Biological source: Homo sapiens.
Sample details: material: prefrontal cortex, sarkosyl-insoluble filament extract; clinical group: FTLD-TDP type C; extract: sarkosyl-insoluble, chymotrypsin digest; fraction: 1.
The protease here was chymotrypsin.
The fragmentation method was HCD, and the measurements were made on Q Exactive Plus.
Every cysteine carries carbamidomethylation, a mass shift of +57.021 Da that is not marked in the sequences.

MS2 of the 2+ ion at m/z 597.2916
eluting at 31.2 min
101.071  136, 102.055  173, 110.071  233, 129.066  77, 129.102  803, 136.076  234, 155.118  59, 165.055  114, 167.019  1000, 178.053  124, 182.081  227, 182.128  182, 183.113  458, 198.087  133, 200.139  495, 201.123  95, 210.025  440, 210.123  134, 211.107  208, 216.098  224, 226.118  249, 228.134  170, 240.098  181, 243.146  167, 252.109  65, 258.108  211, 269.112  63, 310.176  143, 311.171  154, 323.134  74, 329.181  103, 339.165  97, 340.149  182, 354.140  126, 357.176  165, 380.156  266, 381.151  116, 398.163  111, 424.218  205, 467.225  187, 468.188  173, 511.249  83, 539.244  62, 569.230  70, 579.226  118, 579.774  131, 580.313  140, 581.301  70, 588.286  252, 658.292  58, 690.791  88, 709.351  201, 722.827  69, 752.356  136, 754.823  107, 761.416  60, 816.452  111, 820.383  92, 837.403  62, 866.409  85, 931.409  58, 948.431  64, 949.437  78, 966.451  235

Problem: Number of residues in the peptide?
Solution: Residue count: 10.

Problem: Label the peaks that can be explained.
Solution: y1+ 182.081 | y2+ 310.176 | y3+ 424.218 | y4+ 539.244 | y6+ 709.351 | y7+ 837.403 | y8+ 966.451 | b2+ 228.134 | b3+ 357.176 | y7-NH3+ 820.383 | b2-H2O+ 210.123 | b2-NH3+ 211.107 | b3-H2O+ 339.165 | b3-NH3+ 340.149 | b4-H2O+ 467.225 | b5-H2O+ 580.313 | b7-H2O+ 752.356 | a1+ 101.071 | a2+ 200.139 | a3+ 329.181 | precursor-H2O++ 588.286 | imm E 102.055 | imm Y 136.076

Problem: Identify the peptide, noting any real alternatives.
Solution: QVEQIGDNKY
Posterior probability: 99%

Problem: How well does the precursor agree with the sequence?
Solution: A theoretical m/z of 597.2935 puts the error at -3.2 ppm.